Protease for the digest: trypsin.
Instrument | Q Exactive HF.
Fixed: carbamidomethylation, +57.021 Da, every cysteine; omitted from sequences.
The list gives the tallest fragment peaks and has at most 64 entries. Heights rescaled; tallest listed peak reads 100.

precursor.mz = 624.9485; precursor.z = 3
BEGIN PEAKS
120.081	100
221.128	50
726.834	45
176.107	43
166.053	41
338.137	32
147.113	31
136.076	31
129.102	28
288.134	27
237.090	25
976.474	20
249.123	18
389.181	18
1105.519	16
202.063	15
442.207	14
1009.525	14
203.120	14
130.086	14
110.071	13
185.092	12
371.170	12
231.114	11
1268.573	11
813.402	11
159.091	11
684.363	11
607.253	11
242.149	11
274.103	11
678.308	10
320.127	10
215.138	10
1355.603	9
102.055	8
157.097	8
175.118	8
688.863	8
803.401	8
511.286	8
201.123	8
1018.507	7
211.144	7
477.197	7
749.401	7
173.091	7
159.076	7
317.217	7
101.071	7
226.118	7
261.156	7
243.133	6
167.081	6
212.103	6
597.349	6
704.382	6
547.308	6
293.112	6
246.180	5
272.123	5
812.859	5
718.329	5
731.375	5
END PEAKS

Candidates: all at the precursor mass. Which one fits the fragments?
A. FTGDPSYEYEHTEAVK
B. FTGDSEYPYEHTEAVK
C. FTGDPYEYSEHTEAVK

(A)
Matched b and y fragment ions: 14 for A, 10 for B and 11 for C.

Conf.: 99%
What each peak is: 147.113 is y1; 246.180 is y2; 317.217 is y3; 547.308 is y5; 684.363 is y6; 813.402 is y7; 976.474 is y8; 1105.519 is y9; 1268.573 is y10; 1355.603 is y11; 678.308 is y11²⁺; 726.834 is y12²⁺; 812.859 is y14²⁺; 249.123 is b2; 129.102 is y1-H2O; 130.086 is y1-NH3; 718.329 is y12-NH3²⁺; 231.114 is b2-H2O; 288.134 is b3-H2O; 221.128 is a2; 157.097 is internal PS-CO; 159.076 is internal TG; 167.081 is internal PS-H2O; 185.092 is internal PS; 274.103 is internal TGD; 293.112 is internal YE; 477.197 is internal PSYE; 102.055 is Imm-E; 110.071 is Imm-H; 120.081 is Imm-F; 136.076 is Imm-Y